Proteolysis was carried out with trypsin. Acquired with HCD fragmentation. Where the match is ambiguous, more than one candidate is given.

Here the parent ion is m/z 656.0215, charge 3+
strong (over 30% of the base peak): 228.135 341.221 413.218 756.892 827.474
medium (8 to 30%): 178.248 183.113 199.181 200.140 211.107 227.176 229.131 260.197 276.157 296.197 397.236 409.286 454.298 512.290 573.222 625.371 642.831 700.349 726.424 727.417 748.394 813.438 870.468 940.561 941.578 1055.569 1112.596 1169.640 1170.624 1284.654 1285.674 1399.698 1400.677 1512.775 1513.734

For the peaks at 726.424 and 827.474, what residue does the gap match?
The gap is 101.050, which matches threonine (T), residue mass 101.048.

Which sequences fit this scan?
- LNLILDDGGDLTTLVHEK (prob. 0.99)

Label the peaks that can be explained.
[(199.181, "internal-LI-CO"), (200.140, "a2"), (211.107, "b2-NH3"), (227.176, "internal-LI"), (228.135, "b2"), (276.157, "y2"), (341.221, "b3"), (413.218, "y3"), (454.298, "b4"), (512.290, "y4"), (625.371, "y5"), (642.831, "y12++"), (700.349, "y13++"), (726.424, "y6"), (756.892, "y14++"), (813.438, "y15++"), (827.474, "y7"), (940.561, "y8"), (1055.569, "y9"), (1112.596, "y10"), (1169.640, "y11"), (1284.654, "y12"), (1399.698, "y13"), (1512.775, "y14")]

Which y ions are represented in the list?
y2, y3, y4, y5, y6, y7, y8, y9, y10, y11, y12, y13, y14 and y15.

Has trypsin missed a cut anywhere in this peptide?
Zero.

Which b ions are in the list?
b2, b3 and b4.

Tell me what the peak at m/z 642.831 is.
It is y12++ at m/z 642.831: the last 12 residues (DGGDLTTLVHEK), charge 2+.